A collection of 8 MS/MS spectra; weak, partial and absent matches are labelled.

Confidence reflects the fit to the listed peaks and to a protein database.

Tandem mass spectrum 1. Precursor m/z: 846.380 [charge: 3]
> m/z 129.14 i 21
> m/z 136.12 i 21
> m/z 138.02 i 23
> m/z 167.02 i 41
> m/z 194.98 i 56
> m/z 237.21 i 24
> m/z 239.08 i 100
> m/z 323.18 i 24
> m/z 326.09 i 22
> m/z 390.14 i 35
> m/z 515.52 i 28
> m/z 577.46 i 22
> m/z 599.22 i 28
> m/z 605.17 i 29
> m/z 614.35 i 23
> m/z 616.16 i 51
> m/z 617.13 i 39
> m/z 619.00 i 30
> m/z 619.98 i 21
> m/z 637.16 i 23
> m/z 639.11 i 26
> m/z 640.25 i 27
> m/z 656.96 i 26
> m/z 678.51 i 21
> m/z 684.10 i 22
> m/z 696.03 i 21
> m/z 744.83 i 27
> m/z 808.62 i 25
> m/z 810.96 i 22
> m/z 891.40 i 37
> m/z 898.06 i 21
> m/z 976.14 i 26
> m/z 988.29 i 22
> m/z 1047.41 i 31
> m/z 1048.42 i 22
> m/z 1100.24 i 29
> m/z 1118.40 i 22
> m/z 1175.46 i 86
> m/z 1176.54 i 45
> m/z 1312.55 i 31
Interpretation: unidentified
Observed mass: 2536.118 Da

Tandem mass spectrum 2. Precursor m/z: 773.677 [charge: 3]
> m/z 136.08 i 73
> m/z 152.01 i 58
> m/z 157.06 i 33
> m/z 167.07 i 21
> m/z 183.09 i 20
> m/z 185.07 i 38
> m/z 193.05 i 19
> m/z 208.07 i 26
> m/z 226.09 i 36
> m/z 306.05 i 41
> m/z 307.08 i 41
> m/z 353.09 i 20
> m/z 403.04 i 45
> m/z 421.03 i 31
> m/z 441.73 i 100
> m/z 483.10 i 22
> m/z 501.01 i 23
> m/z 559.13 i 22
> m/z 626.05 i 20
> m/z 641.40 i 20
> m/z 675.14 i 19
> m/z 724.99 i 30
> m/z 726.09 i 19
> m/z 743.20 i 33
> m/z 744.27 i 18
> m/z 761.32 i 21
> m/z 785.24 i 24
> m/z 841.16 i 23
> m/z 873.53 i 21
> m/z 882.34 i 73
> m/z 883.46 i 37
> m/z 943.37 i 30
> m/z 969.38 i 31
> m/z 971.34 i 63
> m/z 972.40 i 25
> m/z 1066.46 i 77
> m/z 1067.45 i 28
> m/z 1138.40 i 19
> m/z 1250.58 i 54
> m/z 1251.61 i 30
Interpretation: unassigned
Observed mass: 2318.009 Da

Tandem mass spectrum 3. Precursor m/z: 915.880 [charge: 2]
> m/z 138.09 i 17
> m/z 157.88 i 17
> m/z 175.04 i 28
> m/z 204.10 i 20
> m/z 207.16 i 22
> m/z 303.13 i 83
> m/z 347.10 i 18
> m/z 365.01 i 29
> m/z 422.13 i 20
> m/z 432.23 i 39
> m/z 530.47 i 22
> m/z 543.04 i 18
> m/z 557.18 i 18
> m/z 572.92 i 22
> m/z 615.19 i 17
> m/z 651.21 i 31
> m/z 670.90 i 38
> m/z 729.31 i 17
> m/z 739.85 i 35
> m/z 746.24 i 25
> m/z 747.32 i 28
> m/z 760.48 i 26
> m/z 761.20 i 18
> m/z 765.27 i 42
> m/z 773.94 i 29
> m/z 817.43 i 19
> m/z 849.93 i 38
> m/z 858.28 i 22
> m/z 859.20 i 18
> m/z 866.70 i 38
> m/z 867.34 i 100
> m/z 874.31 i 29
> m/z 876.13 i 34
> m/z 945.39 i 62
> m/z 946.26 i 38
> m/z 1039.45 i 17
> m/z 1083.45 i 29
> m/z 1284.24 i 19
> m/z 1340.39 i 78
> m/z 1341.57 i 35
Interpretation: SVS[Phospho]HGSNHAQNAEEQR
Confidence: 70%
Competing matches: S[Phospho]VSHGSNHAQNAEEQR, probability 30%
Observed mass: 1829.745 Da
Ions assigned under the best match: 175.04 is y(1)+, 303.13 is y(2)+, 432.23 is y(3)+, 615.19 is y(5)-NH3+, 651.21 is b(7)-H3PO4+, 670.90 is y(12)++, 729.31 is y(6)-NH3+, 746.24 is y(6)+, 773.94 is y(14)-H3PO4++, 858.28 is a(8)+, 867.34 is precursor-H3PO4++, 874.31 is y(7)+, 945.39 is y(8)+, 946.26 is y(8)+ 13C, 1340.39 is y(12)+, 1341.57 is y(12)+ 13C

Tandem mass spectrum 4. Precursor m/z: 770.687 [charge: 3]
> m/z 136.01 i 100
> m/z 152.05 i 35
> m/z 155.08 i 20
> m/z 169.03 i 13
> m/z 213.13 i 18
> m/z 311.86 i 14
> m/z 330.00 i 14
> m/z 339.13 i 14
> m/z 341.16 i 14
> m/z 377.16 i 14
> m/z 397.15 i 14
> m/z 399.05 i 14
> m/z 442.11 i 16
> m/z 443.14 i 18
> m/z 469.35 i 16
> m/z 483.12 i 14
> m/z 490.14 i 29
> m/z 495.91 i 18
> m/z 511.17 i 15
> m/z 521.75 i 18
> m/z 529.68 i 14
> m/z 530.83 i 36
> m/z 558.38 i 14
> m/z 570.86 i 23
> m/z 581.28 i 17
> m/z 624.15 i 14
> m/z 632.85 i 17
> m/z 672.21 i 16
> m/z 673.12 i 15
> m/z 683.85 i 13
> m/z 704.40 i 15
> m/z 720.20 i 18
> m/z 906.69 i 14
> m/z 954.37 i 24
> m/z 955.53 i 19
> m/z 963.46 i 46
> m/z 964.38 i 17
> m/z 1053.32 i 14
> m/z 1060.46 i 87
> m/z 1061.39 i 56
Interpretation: no confident match
Observed mass: 2309.039 Da

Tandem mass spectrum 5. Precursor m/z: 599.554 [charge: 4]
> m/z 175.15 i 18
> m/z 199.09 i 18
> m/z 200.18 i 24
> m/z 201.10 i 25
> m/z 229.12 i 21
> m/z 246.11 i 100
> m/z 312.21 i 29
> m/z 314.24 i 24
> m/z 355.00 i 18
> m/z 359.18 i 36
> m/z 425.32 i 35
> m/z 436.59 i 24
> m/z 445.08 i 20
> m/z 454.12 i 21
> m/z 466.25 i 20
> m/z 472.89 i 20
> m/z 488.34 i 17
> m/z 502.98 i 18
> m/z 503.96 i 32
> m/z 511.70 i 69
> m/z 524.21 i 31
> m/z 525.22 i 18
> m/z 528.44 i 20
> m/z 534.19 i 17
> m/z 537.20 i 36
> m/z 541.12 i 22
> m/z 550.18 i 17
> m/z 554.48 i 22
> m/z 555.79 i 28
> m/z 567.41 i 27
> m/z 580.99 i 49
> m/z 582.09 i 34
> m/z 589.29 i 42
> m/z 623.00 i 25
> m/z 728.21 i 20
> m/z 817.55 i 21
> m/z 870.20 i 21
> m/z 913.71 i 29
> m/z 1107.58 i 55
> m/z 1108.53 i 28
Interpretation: MNILSSQS[Phospho]PLHPSTLNAVIHR
Confidence: 60%
Competing matches: MNILSS[Phospho]QSPLHPSTLNAVIHR, probability 30%; MNILS[Phospho]SQSPLHPSTLNAVIHR, probability 10%
Observed mass: 2394.187 Da
Ions assigned under the best match: 175.15 is y(1)+, 229.12 is b(2)-NH3+, 246.11 is b(2)+, 312.21 is y(2)+, 359.18 is b(3)+, 425.32 is y(3)+, 524.21 is y(4)+, 554.48 is y(10)++, 567.41 is b(10)-H2O++, 623.00 is y(11)++, 870.20 is y(16)-H3PO4++, 913.71 is y(17)-H3PO4++, 1107.58 is y(10)+, 1108.53 is y(10)+ 13C

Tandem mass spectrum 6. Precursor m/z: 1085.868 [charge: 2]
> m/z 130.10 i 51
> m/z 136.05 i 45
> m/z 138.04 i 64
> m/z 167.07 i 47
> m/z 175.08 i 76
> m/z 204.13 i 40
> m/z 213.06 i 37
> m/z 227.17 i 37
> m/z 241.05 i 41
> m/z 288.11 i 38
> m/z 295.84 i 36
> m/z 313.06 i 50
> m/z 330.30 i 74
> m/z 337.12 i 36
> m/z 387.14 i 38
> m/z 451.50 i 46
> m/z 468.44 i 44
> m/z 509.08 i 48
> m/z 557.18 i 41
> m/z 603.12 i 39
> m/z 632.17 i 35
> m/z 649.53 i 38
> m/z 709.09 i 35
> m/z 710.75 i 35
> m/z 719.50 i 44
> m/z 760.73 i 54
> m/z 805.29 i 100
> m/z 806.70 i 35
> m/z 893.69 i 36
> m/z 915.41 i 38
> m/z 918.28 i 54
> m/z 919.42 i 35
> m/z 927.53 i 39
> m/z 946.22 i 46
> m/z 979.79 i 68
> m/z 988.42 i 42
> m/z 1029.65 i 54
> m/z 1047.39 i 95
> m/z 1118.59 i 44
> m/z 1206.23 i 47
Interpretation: none found
Observed mass: 2169.721 Da

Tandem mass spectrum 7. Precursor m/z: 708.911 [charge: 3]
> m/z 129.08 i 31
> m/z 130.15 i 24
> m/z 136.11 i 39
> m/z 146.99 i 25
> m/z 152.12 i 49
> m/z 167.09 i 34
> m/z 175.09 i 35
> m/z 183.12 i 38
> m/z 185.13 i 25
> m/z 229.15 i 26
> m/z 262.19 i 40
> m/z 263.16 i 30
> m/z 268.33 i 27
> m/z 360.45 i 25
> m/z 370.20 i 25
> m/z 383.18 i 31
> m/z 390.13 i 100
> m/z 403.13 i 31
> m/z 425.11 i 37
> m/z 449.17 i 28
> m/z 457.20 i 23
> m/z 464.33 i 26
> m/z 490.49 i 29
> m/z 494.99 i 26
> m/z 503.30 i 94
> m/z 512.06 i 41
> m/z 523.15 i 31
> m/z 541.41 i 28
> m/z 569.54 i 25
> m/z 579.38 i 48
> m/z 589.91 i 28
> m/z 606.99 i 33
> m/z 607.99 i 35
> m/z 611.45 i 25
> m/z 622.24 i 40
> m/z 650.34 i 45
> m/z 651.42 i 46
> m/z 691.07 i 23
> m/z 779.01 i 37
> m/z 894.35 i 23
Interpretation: not identified
Observed mass: 2123.711 Da

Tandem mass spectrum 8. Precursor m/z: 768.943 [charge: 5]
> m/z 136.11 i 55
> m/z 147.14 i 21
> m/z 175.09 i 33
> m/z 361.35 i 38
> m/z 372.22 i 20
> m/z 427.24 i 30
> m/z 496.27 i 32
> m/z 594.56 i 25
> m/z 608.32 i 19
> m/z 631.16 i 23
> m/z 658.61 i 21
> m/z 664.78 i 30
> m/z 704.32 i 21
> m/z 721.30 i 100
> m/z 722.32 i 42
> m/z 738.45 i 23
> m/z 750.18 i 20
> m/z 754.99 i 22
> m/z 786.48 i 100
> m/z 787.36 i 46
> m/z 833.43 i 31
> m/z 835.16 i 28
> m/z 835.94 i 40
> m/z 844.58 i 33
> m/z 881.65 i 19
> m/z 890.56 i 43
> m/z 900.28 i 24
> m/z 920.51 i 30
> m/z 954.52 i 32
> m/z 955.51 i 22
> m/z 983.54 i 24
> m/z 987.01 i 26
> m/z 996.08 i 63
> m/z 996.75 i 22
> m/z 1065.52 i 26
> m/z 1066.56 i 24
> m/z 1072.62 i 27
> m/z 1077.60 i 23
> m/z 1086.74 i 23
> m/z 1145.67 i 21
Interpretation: no reliable match
Observed mass: 3839.679 Da

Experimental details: Species of origin: Mus musculus. The study asks how the cytoskeletal protein betaIV-spectrin regulates sprouting angiogenesis and VEGF receptor 2 signaling. Proteomes and phosphoproteomes of control and betaIV-spectrin knockdown (shRNA) mouse embryonic endothelial cells were compared by label-free LC-MS/MS. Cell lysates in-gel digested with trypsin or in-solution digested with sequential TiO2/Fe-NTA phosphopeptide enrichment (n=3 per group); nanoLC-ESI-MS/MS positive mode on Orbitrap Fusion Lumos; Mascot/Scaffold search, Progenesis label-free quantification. The experiment used Orbitrap Fusion Lumos as its mass spectrometer. Low-resolution MS/MS; allow 0.5 m/z on fragment masses.